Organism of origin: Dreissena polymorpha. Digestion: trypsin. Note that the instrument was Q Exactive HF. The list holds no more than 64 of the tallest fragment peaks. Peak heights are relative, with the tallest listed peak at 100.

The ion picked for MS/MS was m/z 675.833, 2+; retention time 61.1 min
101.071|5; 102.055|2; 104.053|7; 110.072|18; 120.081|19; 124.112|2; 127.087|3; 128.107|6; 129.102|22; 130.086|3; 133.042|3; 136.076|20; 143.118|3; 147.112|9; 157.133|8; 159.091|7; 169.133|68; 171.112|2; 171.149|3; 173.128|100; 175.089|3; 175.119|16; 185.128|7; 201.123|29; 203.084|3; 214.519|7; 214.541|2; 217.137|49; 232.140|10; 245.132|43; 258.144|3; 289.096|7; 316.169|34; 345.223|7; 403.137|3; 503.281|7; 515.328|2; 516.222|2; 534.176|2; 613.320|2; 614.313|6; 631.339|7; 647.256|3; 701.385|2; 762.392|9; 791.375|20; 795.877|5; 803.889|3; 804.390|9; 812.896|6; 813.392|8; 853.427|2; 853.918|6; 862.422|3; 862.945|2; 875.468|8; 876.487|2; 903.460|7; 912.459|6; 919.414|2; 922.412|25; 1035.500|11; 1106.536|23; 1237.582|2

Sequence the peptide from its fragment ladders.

The precursor sits at m/z 675.833 with charge 2+, so the neutral mass is 1349.651 Da.

Reading from the C-terminal end, the y series starts at water plus a proton (19.018):
y1 147.112: +128.094 = K
y ion 503.281: +356.169 = a gap of unknown composition
y ion 631.339: +128.058 = Q
y ion 791.375: +160.036 = C(+57.02)
y ion 922.412: +131.037 = M
y ion 1035.500: +113.088 = L/I
y ion 1106.536: +71.036 = A
y ion 1237.582: +131.046 = M
Last y -> MH+ (whole peptide): 113.08 = L/I

Beginning at a proton (1.007), read the b ions from the N-terminus:
b2 245.132: +244.125 = a gap that may be F + P, or L/I + M (this step gives no order)
b3 316.169: +71.037 = A

Reading, N- to C-terminus: LMALMC(cam)Q{356.169}K (unresolved stretches are given as masses). L = Leu or Ile.

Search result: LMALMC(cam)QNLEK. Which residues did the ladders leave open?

NLE accounts for the 356.169 gap (calc. 356.170).
Total: 1349.651 Da calculated, 1349.651 Da from the precursor.

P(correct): 0.99
Matched peaks: a2 (217.14); b2 (245.13); b3 (316.17); y7 (922.41); y9 (1106.54); y1-H2O (129.10); y6 (791.38); y8 (1035.50); y1 (147.11); y4 (503.28); imm M (104.05); y5 (631.34); y5-NH3 (614.31); imm Q (101.07); y2-H2O (258.14); y1-NH3 (130.09); internal C(cam)QN (403.14); imm C(cam) (133.04); imm E (102.06); y5-H2O (613.32); internal C(cam)QNL (516.22); internal MC(cam)QN (534.18); y10 (1237.58)